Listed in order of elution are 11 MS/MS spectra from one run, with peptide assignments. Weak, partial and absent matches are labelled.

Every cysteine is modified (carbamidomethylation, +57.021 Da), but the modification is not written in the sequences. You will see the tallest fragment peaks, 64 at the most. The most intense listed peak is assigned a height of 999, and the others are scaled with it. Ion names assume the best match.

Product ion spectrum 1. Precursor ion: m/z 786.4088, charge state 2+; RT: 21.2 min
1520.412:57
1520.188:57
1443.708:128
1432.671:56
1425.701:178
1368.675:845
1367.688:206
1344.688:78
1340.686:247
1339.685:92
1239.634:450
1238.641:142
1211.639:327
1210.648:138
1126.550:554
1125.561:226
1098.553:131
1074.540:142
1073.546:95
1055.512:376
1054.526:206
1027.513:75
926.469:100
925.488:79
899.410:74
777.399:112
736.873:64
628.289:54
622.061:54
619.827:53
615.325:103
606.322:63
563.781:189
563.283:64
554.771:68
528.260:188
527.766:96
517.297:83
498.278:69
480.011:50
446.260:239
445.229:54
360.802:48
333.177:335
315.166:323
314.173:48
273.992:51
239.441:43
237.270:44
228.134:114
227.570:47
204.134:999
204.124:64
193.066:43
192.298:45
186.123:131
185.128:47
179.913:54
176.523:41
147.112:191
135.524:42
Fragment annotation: y1 at 147.112, internal-AL at 185.128, y2-H2O at 186.123, y2 at 204.134, b2 at 228.134, internal-EAL at 314.173, a3 at 315.166, y3 at 333.177, y4 at 446.260, y5 at 517.297, b9++ at 528.260, b10-H2O++ at 554.771, b10++ at 563.781, y11-H2O++ at 606.322, y11++ at 615.325, internal-PTTQEA at 628.289, y13++ at 736.873, precursor-H2O++ at 777.399, b8 at 926.469, a9 at 1027.513, b9 at 1055.512, y10 at 1073.546, a10 at 1098.553, b10 at 1126.550, y11-H2O at 1211.639, b11 at 1239.634, a12 at 1340.686, y12 at 1344.688, b12 at 1368.675, b13 at 1425.701
Proposed peptides:
* VQN(+0.98)RPTTQEALEGK, probability 70%
* VQNRPTTQ(+0.98)EALEGK, probability 20%
The doubt is over which residue is modified.
Protein's organism: Flavobacterium johnsoniae

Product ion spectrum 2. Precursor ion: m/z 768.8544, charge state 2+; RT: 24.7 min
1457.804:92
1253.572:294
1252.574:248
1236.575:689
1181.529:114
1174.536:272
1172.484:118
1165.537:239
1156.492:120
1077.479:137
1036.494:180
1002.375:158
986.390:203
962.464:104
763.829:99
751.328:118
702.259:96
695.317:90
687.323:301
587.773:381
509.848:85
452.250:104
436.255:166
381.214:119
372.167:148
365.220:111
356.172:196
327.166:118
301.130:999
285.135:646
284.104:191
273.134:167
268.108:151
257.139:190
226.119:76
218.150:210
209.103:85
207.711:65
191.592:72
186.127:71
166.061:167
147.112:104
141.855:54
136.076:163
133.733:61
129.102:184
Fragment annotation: y1-H2O at 129.102, y1 at 147.112, y2 at 218.150, a2 at 273.134, b2 at 301.130, y3 at 365.220, b3 at 372.167, y4 at 436.255, y13++ at 695.317, b9 at 1002.375, y10 at 1036.494, y11 at 1165.537, b11 at 1172.484, y12 at 1236.575
Proposed peptides:
* FH(+15.99)AEEEAGDVAFAK, probability 70%

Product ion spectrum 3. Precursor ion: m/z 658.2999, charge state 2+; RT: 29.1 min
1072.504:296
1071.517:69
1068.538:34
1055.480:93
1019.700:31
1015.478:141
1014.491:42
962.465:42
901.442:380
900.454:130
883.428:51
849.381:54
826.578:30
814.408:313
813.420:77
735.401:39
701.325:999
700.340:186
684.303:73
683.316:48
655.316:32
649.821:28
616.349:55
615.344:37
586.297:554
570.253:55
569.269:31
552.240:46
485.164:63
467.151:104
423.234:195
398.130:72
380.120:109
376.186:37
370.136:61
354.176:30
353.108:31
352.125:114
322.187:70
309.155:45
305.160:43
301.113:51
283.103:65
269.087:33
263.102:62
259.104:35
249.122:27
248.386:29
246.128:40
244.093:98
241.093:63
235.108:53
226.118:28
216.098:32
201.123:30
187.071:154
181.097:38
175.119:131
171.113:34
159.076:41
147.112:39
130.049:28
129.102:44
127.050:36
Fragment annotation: internal-GE-CO at 159.076, y1 at 175.119, internal-GE at 187.071, internal-SI at 201.123, a3 at 216.098, internal-GNS-H2O at 241.093, b3 at 244.093, internal-TF at 249.122, internal-GNS at 259.104, b4-H2O at 283.103, b4 at 301.113, y2-NH3 at 305.160, y2 at 322.187, b5-NH3 at 398.130, y3 at 423.234, b6-NH3 at 485.164, y4-NH3 at 569.269, y4 at 586.297, y5-H2O at 683.316, y5-NH3 at 684.303, y5 at 701.325, y6 at 814.408, y7-H2O at 883.428, y7 at 901.442, y8 at 1015.478, y9-NH3 at 1055.480, y9 at 1072.504
Proposed peptides:
* GGEGNSIN(+0.98)YTFR, probability 85%
* GGEGN(+0.98)SINYTFR, probability 10%
The doubt is over which residue is modified.
Calculated mass: 1314.5840 Da; Protein's organism: Flavobacterium johnsoniae

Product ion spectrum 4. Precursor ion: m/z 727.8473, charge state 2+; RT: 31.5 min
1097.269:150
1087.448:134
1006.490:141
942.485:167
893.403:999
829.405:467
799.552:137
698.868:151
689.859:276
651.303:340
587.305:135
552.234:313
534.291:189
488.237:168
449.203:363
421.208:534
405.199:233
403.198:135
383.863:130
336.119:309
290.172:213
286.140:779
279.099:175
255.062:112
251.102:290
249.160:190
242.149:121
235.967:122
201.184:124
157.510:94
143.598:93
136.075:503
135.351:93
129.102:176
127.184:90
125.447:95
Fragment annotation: y1-H2O at 129.102, imm(Y) at 136.075, internal-DY-CO at 251.102, internal-DY at 279.099, b3 at 286.140, y2 at 290.172, internal-GDY at 336.119, y3 at 405.199, a4 at 421.208, b4 at 449.203, y4-CH4SO at 488.237, y4 at 552.234, y5-CH4SO at 587.305, y5 at 651.303, y7-CH4SO at 829.405, y7 at 893.403, y8-CH4SO at 942.485, y8 at 1006.490
Proposed peptides:
* LGDYINQVM(+15.99)DE(+14.02)K, probability 90%
Calculated mass: 1453.6759 Da; Protein's organism: Flavobacterium johnsoniae

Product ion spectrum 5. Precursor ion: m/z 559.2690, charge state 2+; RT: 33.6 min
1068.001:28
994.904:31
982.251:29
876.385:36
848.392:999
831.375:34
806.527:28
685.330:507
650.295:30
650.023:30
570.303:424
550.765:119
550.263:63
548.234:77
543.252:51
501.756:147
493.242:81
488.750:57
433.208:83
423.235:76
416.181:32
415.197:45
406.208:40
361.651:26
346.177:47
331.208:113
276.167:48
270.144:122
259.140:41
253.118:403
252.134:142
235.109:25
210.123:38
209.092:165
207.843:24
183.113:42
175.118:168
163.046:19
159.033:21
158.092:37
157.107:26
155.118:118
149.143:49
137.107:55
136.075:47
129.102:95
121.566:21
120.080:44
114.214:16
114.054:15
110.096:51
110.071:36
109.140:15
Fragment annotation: a1 at 114.054, imm(F) at 120.080, imm(Y) at 136.075, y1-H2O at 157.107, y1-NH3 at 158.092, y1 at 175.118, b2-H2O at 252.134, b2-NH3 at 253.118, y2-NH3 at 259.140, b2 at 270.144, y2 at 276.167, y3-NH3 at 406.208, b3-H2O at 415.197, b3-NH3 at 416.181, y3 at 423.235, b3 at 433.208, y7++ at 488.750, b4 at 548.234, precursor-H2O++ at 550.263, y4 at 570.303, y5 at 685.330, y6 at 848.392
Proposed peptides:
* (+26.02)-DKYDFFTR, probability 85%
Calculated mass: 1116.5240 Da; Protein's organism: Flavobacterium johnsoniae

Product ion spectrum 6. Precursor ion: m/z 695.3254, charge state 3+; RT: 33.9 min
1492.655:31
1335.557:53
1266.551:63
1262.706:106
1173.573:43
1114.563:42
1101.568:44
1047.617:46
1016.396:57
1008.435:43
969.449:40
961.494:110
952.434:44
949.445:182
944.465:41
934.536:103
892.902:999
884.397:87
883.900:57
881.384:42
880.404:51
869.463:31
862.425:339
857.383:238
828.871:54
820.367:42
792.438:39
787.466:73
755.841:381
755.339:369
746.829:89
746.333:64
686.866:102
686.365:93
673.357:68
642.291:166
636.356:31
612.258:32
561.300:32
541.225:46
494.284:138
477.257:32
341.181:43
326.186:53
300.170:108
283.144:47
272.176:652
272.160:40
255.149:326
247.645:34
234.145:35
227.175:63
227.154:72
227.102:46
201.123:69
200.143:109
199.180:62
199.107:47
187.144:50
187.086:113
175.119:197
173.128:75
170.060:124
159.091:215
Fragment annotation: imm(W) at 159.091, y1 at 175.119, internal-PE-CO at 199.107, internal-PE at 227.102, y3++ at 247.645, a2 at 272.176, b2 at 300.170, y3-NH3 at 477.257, y3 at 494.284, internal-PEGQE at 541.225, internal-PEGQEA at 612.258, y10++ at 642.291, y12-H2O++ at 746.333, y12-NH3++ at 746.829, y12++ at 755.339, y12++ M+1 at 755.841, y13-NH3++ at 820.367, y13++ at 828.871, y14++ at 857.383, y6-H2O at 880.404, y6-NH3 at 881.384, y15-H2O++ at 883.900, y15-NH3++ at 884.397, y15++ at 892.902, y16++ at 949.445, y7-NH3 at 952.434, y7 at 969.449, y10-NH3 at 1266.551, y12-NH3 at 1492.655
Proposed peptides:
* WIAGFPEGQEAW(+15.99)SDYRR, probability 70%

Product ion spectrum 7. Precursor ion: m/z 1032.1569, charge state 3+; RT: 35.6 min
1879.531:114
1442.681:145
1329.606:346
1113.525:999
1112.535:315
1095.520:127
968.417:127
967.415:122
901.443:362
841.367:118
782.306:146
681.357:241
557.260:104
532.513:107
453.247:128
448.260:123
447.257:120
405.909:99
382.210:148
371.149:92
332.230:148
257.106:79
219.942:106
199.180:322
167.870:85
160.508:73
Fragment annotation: a2 at 199.180, y3 at 332.230, internal-PGLN at 382.210, y4 at 447.257, internal-PGLNA at 453.247, y10++ at 557.260, y6 at 681.357, y8 at 901.443, y10-H2O at 1095.520, y10 at 1113.525, y12 at 1329.606, y13 at 1442.681
Proposed peptides:
* IIPGLNAGSDENQNTQITDPN(+0.98)GYSFDGKK, probability 90%
Calculated mass: 3093.4527 Da; Protein's organism: Flavobacterium johnsoniae

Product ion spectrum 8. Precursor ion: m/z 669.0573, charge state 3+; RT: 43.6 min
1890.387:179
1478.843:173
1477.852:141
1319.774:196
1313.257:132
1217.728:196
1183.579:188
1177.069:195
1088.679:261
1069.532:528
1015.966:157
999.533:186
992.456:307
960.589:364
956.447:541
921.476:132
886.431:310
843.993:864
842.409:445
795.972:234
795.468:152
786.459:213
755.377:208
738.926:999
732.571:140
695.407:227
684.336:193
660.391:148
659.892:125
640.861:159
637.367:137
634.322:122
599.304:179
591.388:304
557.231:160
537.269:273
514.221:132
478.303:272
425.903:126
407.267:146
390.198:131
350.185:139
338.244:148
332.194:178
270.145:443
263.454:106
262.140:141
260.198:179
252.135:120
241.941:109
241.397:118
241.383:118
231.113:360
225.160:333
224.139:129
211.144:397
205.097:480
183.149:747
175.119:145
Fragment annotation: b2 at 205.097, y2 at 260.198, y3 at 407.267, y4 at 478.303, y5 at 591.388, internal-PLSATE at 599.304, y11++ at 659.892, y11++ M+1 at 660.391, y12++ at 695.407, y13++ at 738.926, y14-H2O++ at 786.459, y14++ at 795.468, y14++ M+1 at 795.972, y15++ at 843.993, y8 at 960.589, y9 at 1088.679, y10 at 1217.728
Proposed peptides:
* FGIPLSATEKQQIIAFLK selected as M+1, probability 99%
Calculated mass: 2003.1455 Da; Protein's organism: Flavobacterium johnsoniae

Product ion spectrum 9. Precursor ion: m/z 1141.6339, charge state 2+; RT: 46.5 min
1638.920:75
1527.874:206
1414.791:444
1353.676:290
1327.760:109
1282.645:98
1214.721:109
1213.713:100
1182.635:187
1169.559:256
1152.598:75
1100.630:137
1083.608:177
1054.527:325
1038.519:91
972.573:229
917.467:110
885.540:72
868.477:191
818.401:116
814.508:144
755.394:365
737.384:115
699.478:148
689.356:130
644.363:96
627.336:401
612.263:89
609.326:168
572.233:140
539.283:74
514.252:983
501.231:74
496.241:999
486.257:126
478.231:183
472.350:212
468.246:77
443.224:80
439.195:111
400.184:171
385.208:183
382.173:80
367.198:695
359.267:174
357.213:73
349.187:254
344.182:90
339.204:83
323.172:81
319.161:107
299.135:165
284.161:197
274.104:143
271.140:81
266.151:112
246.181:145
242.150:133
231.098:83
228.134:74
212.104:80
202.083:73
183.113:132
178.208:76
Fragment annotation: b2 at 183.113, internal-SN at 202.083, internal-NL at 228.134, internal-TE at 231.098, internal-LQ at 242.150, y2 at 246.181, b3-H2O at 266.151, internal-SAD at 274.104, b3 at 284.161, internal-TEL at 344.182, a4 at 357.213, y3 at 359.267, b4-H2O at 367.198, b4 at 385.208, internal-QISN at 443.224, y4 at 472.350, a5 at 486.257, b5-H2O at 496.241, b5 at 514.252, b6-H2O at 609.326, b6 at 627.336, y6 at 699.478, b7-H2O at 737.384, b7 at 755.394, y7 at 814.508, b8 at 868.477, y8 at 885.540, y9 at 972.573, y10-NH3 at 1083.608, y10 at 1100.630, b11 at 1182.635, y11 at 1213.713, y11 M+1 at 1214.721, y12 at 1327.760, y13 at 1414.791, y14 at 1527.874, y15-NH3 at 1638.920
Proposed peptides:
* (+26.02)-VGTTELQISNLQSADQVLLVK, probability 90%
Calculated mass: 2281.2529 Da; Protein's organism: Flavobacterium johnsoniae

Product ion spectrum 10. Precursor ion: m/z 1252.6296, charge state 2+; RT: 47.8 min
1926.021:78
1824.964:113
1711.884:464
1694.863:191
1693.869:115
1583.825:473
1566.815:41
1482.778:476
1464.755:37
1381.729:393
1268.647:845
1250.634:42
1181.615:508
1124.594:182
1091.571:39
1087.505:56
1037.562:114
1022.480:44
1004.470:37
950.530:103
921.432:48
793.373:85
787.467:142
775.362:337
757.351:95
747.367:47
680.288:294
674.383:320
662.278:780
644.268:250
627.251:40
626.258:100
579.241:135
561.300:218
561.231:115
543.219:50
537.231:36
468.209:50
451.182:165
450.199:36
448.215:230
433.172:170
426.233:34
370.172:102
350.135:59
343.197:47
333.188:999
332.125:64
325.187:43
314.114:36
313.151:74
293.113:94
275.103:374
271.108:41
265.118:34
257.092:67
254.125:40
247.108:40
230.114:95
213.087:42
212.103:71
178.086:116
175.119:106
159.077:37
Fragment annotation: internal-GT at 159.077, y1 at 175.119, a1 at 178.086, internal-TQ-H2O at 212.103, internal-TQ at 230.114, a2 at 265.118, b2-H2O at 275.103, b2 at 293.113, internal-QTI-H2O at 325.187, b3-H2O at 332.125, y3 at 333.188, internal-QTI at 343.197, b3 at 350.135, b4-H2O at 433.172, y4 at 448.215, b4 at 451.182, b5-H2O at 561.231, y5 at 561.300, b5 at 579.241, b6-H2O at 662.278, y6 at 674.383, b6 at 680.288, b7-H2O at 775.362, y7 at 787.467, b7 at 793.373, b8 at 921.432, y8 at 950.530, b9-H2O at 1004.470, b9 at 1022.480, y9 at 1037.562, y10 at 1124.594, y11 at 1181.615, y12-H2O at 1250.634, y12 at 1268.647, y13 at 1381.729, y14 at 1482.778, y15 at 1583.825, y16-H2O at 1693.869, y16-NH3 at 1694.863, y16 at 1711.884, y17 at 1824.964, y18 at 1926.021
Proposed peptides:
* (+42.01)-YSGTQTIQTTLSGSSYILLDGTR, probability 90%
Calculated mass: 2503.2442 Da; Protein's organism: Flavobacterium johnsoniae

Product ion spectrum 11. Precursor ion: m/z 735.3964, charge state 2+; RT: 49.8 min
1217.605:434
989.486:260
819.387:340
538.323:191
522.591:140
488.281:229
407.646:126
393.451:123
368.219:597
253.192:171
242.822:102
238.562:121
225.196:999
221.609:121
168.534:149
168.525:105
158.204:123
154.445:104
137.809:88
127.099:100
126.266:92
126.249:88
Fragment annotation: a2 at 225.196, b2 at 253.192, b3 at 368.219, y5 at 488.281, b5 at 538.323, y8 at 819.387, y10 at 989.486, y12 at 1217.605
Proposed peptides:
* (+26.02)-LIDLGIDTDGLNGK, probability 35%

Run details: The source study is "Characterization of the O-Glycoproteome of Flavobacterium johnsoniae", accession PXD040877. Derived from Flavobacterium johnsoniae UW101. Recorded for this sample: strain: UW101; extract: SDS-PAGE gel bands, trypsin digest. Digest: trypsin. Instrument used: Orbitrap Fusion Lumos.